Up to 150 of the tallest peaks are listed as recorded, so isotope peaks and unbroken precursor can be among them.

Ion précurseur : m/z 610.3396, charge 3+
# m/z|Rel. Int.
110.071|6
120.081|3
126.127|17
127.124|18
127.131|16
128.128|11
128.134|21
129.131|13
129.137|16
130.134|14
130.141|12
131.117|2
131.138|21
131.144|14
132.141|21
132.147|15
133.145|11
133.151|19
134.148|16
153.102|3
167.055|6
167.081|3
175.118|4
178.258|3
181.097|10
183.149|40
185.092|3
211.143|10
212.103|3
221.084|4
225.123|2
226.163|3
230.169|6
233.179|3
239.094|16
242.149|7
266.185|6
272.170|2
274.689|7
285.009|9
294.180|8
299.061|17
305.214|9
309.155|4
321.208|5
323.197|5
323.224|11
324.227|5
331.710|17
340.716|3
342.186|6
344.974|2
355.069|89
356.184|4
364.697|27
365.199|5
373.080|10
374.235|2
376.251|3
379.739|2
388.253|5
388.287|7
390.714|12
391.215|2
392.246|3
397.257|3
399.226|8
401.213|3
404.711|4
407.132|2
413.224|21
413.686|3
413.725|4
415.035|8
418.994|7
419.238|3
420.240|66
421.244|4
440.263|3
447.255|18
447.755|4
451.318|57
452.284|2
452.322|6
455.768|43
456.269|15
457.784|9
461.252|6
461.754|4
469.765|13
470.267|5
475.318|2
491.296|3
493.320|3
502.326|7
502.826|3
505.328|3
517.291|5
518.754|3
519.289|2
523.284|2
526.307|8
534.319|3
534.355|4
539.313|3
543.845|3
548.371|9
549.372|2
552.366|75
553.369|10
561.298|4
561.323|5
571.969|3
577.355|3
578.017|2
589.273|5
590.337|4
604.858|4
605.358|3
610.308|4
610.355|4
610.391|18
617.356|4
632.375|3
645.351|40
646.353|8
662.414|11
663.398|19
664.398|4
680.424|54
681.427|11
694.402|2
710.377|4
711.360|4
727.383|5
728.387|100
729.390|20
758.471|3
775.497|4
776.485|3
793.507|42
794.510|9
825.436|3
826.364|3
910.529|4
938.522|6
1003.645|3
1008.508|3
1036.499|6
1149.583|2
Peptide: (tmtpro)-DPQT(ph)PILQTK(tmtpro) (prob. 99%)
Formula: C66[13C]14H136N15[15N]4O26P
Monoisotopic mass: 1827.9993 Da
Precursor mass error: -1.3 ppm
Share of listed intensity explained: 60%
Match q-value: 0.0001
Stretches of unproven order: P5-I6
Identified fragments: 126.127 reporter ion | 127.124 reporter ion | 127.131 reporter ion | 128.128 reporter ion | 128.134 reporter ion | 129.131 reporter ion | 129.137 reporter ion | 130.134 reporter ion | 130.141 reporter ion | 131.138 reporter ion | 131.144 reporter ion | 132.141 reporter ion | 132.147 reporter ion | 133.145 reporter ion | 133.151 reporter ion | 134.148 reporter ion | 183.149 internal PI-28 | 211.143 internal PI | 226.163 y1(2+) | 242.149 internal LQ | 305.214 whole tag | 324.227 internal PIL | 331.710 y3-18(2+) | 340.716 y3(2+) | 388.253 y4-18(2+) | 392.246 a1 | 397.257 y4(2+) | 407.132 internal PQT(ph) | 420.240 b1 | 421.244 b1 M+1 | 451.318 y1 | 452.284 internal PILQ | 452.322 y1 M+1 | 493.320 y6-18(2+) | 502.326 y6(2+) | 502.826 y6(2+) M+1 | 517.291 b2 | 534.355 y2-18 | 543.845 y7-98(2+) | 552.366 y2 | 553.369 y2 M+1 | 617.356 a3 | 645.351 b3 | 646.353 b3 M+1 | 662.414 y3-18 | 663.398 y3-17 | 664.398 y3-17 M+1 | 680.424 y3 | 681.427 y3 M+1 | 728.387 b4-98 | 729.390 b4-98 M+1 | 775.497 y4-18 | 776.485 y4-17 | 793.507 y4 | 794.510 y4 M+1 | 825.436 b5-98 | 826.364 b4 | 938.522 b6-98 | 1003.645 y6 | 1008.508 a6 | 1036.499 b6 | 1149.583 b7

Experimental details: Proteins were proteolysed with trypsin. Ions fragmented via HCD.